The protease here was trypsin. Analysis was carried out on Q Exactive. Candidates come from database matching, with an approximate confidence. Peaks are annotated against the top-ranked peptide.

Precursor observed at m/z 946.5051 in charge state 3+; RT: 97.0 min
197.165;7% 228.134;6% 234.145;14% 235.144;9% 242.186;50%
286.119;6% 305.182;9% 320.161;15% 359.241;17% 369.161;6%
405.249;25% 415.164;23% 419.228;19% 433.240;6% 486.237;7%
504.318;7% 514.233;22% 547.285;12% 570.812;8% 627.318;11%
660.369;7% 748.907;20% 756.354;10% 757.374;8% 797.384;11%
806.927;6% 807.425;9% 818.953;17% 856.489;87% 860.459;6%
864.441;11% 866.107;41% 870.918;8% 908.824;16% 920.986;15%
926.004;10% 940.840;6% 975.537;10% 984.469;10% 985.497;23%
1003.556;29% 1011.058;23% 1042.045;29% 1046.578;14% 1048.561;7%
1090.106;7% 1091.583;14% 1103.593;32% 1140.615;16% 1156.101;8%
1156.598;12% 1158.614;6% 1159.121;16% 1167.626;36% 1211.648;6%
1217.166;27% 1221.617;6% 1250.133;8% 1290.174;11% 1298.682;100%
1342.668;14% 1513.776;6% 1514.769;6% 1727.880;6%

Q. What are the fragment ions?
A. 359.24 = y3 +ALR; 856.49 = y8; 1003.56 = y9 +F; 1140.62 = y10 +H; 570.81 = y10++; 1211.65 = y11 +A; 1298.68 = y12 +S; 1513.78 = y14 +TN; 806.93 = y15++ +V; 1727.88 = y16 +D; 864.44 = y16++; 920.99 = y17++ +L; 985.50 = y18++ +E; 1042.05 = y19++ +L; 1091.58 = y20++ +V; 1156.10 = y21++ +E; 1221.62 = y22++ +M; 1250.13 = y23++ +G; 866.11 = y24+++ +P; 242.19 = b2 +LK; 320.16 = b6-NH3++; 415.16 = PGME internal; 514.23 = PGMEV internal; 627.32 = PGMEVL internal; 807.43 = y15++ iso1; 1156.60 = y21++ iso1; 1514.77 = y14 iso1

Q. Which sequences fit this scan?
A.
1. LKPGMEVLELDVTNSAHFPALTDALR, probability 0.99